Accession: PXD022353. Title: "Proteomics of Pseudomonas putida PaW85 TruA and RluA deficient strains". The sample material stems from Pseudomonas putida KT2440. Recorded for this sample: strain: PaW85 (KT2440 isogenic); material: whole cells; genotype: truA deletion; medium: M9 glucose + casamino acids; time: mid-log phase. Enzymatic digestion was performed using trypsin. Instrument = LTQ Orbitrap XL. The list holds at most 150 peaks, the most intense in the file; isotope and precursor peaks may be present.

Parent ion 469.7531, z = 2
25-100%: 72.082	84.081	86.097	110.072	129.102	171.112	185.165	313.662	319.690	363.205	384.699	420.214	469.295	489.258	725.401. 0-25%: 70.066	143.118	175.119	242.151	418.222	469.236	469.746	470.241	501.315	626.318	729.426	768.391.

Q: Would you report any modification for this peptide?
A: No modifications to list.

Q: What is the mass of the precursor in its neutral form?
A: The neutral mass is 937.492 Da, from (m/z − 1.00728) × 2.

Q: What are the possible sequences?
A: VAAAHAGWR (high)

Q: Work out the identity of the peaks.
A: 72.082 V immonium, 313.662 y5++, 420.214 y8++, 171.112 b2, 110.072 H immonium, 384.699 y7++, 489.258 y4, 175.119 y1, 768.391 y7, 143.118 a2, 626.318 y5, 242.151 b3, 418.222 y3

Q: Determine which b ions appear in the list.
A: b2 and b3.

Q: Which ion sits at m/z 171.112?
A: m/z 171.112 = b2; the first 2 residues (VA), charge 1+.

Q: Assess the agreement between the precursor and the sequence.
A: Theory gives m/z 469.7514; the error is then +3.6 ppm.

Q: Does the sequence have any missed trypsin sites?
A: No.